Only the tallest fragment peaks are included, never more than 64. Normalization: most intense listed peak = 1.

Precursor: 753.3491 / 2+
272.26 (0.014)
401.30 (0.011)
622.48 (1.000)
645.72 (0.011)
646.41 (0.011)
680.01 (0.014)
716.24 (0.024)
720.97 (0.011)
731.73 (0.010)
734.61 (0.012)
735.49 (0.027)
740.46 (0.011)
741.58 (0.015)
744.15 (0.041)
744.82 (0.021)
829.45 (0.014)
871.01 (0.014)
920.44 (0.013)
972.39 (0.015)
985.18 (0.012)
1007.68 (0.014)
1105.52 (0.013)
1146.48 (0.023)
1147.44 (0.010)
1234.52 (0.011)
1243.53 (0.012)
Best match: FDPPEGFSIDEPR, probability 0.99
Mods: none
Calculated monoisotopic mass: 1504.6834 Da
Precursor error: +0.1 ppm
Explained intensity: 80%
Neutral mass: 1504.684 Da
Residues the ladder does not order: F1-D2, P4-F7, S8-D10, E11-R13
Peaks accounted for:
- 622.48: y11^2
- 716.24: y6
- 744.15: precursor-H2O^2
- 1105.52: b10
- 1146.48: y10
- 1147.44: y10 isotope

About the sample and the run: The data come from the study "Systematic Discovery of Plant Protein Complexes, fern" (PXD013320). Sample species: Ceratopteris richardii. Recorded for this sample: run type: fraction series; material: frond extract; extract: native extract, size exclusion chromatography. Proteins were cut into peptides with trypsin. Instrument: Orbitrap Fusion. Fragment m/z values are accurate only to about 0.5.